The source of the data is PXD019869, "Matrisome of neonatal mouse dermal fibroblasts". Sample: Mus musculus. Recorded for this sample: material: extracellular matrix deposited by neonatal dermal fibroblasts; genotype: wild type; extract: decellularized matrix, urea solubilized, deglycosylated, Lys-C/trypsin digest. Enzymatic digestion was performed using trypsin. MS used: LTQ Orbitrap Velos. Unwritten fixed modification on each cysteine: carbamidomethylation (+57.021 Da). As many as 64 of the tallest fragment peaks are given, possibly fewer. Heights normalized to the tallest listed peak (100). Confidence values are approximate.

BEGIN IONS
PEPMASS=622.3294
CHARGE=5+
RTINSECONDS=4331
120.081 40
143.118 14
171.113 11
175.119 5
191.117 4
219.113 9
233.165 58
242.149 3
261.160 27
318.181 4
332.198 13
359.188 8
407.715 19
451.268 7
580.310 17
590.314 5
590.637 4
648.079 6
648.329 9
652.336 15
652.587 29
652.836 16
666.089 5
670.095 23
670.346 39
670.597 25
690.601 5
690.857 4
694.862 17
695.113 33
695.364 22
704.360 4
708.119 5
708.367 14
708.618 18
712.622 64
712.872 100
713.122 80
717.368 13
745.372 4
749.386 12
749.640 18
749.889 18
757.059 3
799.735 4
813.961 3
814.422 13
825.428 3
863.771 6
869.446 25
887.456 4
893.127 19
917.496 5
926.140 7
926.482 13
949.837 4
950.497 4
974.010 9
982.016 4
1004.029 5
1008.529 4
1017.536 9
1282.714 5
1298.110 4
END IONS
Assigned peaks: [(233.165, "a(2)"), (120.081, "Imm-F"), (261.160, "b(2)"), (869.446, "y(22)^3"), (407.715, "y(6)^2"), (893.127, "y(23)^3"), (580.310, "y(4)"), (717.368, "y(5)"), (814.422, "y(6)"), (332.198, "b(3)"), (926.482, "y(24)^3 M+1"), (359.188, "y(5)^2"), (451.268, "y(3)"), (926.140, "y(24)^3"), (175.119, "y(1)"), (590.314, "y(15)^3"), (318.181, "int. FAV"), (242.149, "int. AVA")]
Rank 1: LFAVAPNRNLNEQGLRDIANSPHELYR (very likely, 90%)
Precursor mass error: +1.5 ppm
Matched intensity: 29%
Cleavages seen: 10 of 26
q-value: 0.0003
Source protein: Collagen alpha-2(VI) chain (Col6a2, Q02788)
Residues: 202-228
Species: Mus musculus
Precursor neutral mass: 3106.611 Da
Residues the ladder does not order: L1-F2, P6-E12, Q13-S21, L25-Y26